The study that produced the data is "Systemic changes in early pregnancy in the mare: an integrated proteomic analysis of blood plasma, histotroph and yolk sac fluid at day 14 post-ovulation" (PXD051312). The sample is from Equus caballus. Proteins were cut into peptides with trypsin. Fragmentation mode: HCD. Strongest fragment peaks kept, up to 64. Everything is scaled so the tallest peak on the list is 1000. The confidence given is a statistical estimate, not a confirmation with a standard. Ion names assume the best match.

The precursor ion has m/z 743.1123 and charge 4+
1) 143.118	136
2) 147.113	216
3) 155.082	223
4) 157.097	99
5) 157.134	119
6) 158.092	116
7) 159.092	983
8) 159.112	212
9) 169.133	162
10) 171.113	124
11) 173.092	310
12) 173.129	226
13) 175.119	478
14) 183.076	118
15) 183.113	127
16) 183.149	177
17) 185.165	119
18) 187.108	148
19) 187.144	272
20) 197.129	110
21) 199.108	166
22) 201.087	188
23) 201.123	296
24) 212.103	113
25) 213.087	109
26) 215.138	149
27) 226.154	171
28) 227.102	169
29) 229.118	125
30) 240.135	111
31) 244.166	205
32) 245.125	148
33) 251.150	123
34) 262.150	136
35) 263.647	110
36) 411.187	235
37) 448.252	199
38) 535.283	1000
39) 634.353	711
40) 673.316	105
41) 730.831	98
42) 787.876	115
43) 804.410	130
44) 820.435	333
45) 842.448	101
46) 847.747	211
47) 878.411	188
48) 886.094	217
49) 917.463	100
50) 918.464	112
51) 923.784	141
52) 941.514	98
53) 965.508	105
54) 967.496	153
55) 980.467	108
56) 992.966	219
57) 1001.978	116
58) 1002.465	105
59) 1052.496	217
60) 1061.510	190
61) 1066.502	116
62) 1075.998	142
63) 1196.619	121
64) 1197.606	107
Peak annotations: y1 at 175.119; y2 at 262.150; y4 at 448.252; y5 at 535.283; y6 at 634.353; y7 at 820.435; y8 at 967.496; y10 at 1196.619; y21 3+ at 847.747; y22 3+ at 886.094; y23 3+ at 923.784; b2 at 201.087; b6 at 673.316; b17 2+ at 1001.978; y1-NH3 at 158.092; y2-NH3 at 245.125; b2-H2O at 183.076; b4-H2O at 411.187; b15-H2O 2+ at 878.411; b17-H2O 2+ at 992.966; b18-H2O 2+ at 1066.502; a2 at 173.092; internal-VS-CO at 159.112; internal-VS at 187.108; internal-LT-CO at 187.144; internal-LT-H2O at 197.129; internal-LD-CO at 201.123; internal-LT at 215.138; internal-LD at 229.118; imm. W at 159.092
Match: EALDMLTWRAEREGDTQFWVSSVSR
Estimated probability: 99%
Other contenders: none
Modifications: none
Chemical formula: C129H197N37O42S
Precursor error: +2.1 ppm
Backbone bonds with an ion: 12 of 24
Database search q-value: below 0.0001
From protein: CD109 antigen (CD109, A0A3Q2H3X2)
Residues: 1181-1205
Organism: Equus caballus
Precursor neutral mass: 2968.420 Da